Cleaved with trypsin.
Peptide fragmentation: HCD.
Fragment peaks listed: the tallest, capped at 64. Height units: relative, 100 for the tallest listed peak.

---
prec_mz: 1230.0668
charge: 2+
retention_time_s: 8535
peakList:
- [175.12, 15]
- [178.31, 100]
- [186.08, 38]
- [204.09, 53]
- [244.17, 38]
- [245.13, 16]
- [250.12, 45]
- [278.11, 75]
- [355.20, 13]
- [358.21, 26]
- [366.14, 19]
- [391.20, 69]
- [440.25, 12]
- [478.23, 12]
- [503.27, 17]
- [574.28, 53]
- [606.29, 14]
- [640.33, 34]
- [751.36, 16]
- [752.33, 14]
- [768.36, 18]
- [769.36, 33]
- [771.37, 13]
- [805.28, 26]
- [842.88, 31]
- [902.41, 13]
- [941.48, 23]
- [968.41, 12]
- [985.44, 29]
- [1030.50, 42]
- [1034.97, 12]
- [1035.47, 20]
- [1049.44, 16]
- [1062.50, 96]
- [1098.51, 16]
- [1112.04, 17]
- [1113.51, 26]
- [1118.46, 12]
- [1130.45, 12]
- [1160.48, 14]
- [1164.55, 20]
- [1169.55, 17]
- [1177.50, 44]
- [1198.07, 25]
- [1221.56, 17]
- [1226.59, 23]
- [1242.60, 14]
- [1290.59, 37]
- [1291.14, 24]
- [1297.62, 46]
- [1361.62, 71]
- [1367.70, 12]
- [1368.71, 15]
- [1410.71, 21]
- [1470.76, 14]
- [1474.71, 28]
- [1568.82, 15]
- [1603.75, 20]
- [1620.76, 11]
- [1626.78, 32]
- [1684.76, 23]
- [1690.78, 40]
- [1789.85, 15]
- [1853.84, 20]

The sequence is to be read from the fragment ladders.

The neutral mass of the precursor (m/z 1230.0668, 2+) is 2458.119 Da.

y series from the C-terminal end, starting value H2O + H+ (19.018):
y2 244.17: +225.15 = perhaps K + P (order unknown)
y4 503.27: +259.10 = perhaps C(+57.02) + V, or M + Q (order unknown)
y5 640.33: +137.06 = H
y6 771.37: +131.04 = M
y7 902.41: +131.04 = M
y8 1049.44: +147.03 = M(+15.99)
y9 1177.50: +128.06 = Q
y10 1290.59: +113.09 = L/I
y11 1361.62: +71.03 = A
y12 1474.71: +113.09 = L/I
y13 1603.75: +129.04 = E
y14 1690.78: +87.03 = S
y15 1853.84: +163.06 = Y
Last y ion to MH+: 605.29 = an unresolved gap

b ions, from the N-terminus, starting at a proton (1.007):
b2 278.11: +277.10 = perhaps N + Y (order unknown)
b3 391.20: +113.09 = L/I
b4 478.23: +87.03 = S
b5 606.29: +128.06 = Q
b6 769.36: +163.07 = Y
b8 985.44: +216.08 = perhaps D + T, or E + S (order unknown)
b9 1098.51: +113.07 = L/I
b10 1169.55: +71.04 = A

Together the steps give <gap 277.10>LSQYSELALQM[Oxidation]MMH<gap 259.10><gap 225.15>, with each open stretch written as its mass. Read L as L or I.

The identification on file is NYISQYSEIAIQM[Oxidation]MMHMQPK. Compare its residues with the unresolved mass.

277.10 Da is NY, whose residues add up to 277.106.
259.10 Da is MQ, whose residues add up to 259.099.
225.15 Da is PK, whose residues add up to 225.148.
Total: 2458.115 Da calculated, 2458.119 Da from the precursor.

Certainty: highly likely, 85%
Other contenders: NYISQYSEIAIQMM[Oxidation]MHMQPK - less likely, 15%
Fragment matches (best match): 244.17: y2 | 503.27: y4 | 640.33: y5 | 771.37: y6 | 902.41: y7 | 1049.44: y8 | 1177.50: y9 | 1290.59: y10 | 1361.62: y11 | 1474.71: y12 | 1603.75: y13 | 1690.78: y14 | 1853.84: y15 | 1034.97: y17^2+ | 278.11: b2 | 391.20: b3 | 478.23: b4 | 606.29: b5 | 769.36: b6 | 985.44: b8 | 1098.51: b9 | 1169.55: b10 | 355.20: y3-17 | 1113.51: y9-64 | 1160.48: y9-17 | 1226.59: y10-64 | 1297.62: y11-64 | 1410.71: y12-64 | 1626.78: y14-64 | 1789.85: y15-64 | 752.33: b6-17 | 968.41: b8-17 | 250.12: a2 | 1198.07: prec-64^2+ | 1221.56: prec-17^2+ | 1035.47: y17^2+ isotope